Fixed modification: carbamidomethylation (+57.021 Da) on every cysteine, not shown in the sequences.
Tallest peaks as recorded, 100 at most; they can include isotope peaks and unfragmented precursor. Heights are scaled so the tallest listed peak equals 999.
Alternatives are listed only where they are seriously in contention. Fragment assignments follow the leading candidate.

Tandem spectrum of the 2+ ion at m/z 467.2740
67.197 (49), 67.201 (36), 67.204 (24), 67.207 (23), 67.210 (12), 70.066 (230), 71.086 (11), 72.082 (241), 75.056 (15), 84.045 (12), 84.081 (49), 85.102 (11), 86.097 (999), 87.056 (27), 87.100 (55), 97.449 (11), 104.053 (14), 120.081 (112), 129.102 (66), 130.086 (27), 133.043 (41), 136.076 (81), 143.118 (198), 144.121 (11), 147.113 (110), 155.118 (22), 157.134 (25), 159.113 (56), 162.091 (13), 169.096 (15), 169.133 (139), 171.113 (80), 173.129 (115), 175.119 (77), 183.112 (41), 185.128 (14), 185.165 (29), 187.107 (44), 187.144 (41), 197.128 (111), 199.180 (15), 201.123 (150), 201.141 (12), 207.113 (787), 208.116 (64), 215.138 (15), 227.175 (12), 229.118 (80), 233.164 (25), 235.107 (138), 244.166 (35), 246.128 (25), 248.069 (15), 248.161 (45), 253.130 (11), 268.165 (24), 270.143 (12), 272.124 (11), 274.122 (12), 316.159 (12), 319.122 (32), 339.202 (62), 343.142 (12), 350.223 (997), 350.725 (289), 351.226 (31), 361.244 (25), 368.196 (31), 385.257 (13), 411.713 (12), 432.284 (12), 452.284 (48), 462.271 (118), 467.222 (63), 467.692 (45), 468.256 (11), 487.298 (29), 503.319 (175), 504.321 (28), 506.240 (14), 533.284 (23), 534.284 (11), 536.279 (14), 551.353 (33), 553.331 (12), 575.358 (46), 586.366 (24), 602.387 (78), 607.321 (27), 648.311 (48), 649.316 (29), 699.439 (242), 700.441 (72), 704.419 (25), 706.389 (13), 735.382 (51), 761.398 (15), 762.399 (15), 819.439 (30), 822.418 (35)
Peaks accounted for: 147.113 is y1, 248.161 is y2, 361.244 is y3, 432.284 is y4, 503.319 is y5, 602.387 is y6, 699.439 is y7, 350.223 is y7(2+), 235.107 is b2, 129.102 is y1-H2O, 130.086 is y1-NH3, 207.113 is a2, 143.118 is internal VA-CO, 157.134 is internal AL-CO, 169.133 is internal PV-CO, 171.113 is internal VA, 185.128 is internal AL, 187.144 is internal LT-CO, 197.128 is internal PV, 215.138 is internal LT, 268.165 is internal PVA, 339.202 is internal PVAA, 452.284 is internal PVAAL, 553.331 is internal PVAALT, 70.066 is imm. P, 72.082 is imm. V, 84.081 is imm. K-NH3, 86.097 is imm. L/I, 120.081 is imm. F, 87.100 is imm. L/I M+1, 144.121 is internal VA-CO M+1, 208.116 is a2 M+1, 350.725 is y7(2+) M+1, 351.226 is y7(2+) M+2, 504.321 is y5 M+1, 700.441 is y7 M+1
Putative IDs: {"SFPVAALTK": 0.99}
Modifications: none
Calculated monoisotopic mass: 932.5331 Da
Precursor error: +0.4 ppm
Bonds covered: 7 of 8
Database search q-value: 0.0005
From protein: Myotubularin-related protein 5 (SBF1, O95248)
Residues: 956-964
Protein's organism: Homo sapiens
Observed mass: 932.533 Da
Likely co-fragmented peptide: LSCLPAFK/2 at m/z 468.25, with 201.123 is b2, 462.271 is y4, 575.358 is y5, 735.382 is y6, 822.418 is y7

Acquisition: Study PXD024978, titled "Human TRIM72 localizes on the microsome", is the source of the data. Sample organism: Homo sapiens. enzyme=trypsin. MS2 spectra: HCD, acquired on Q Exactive.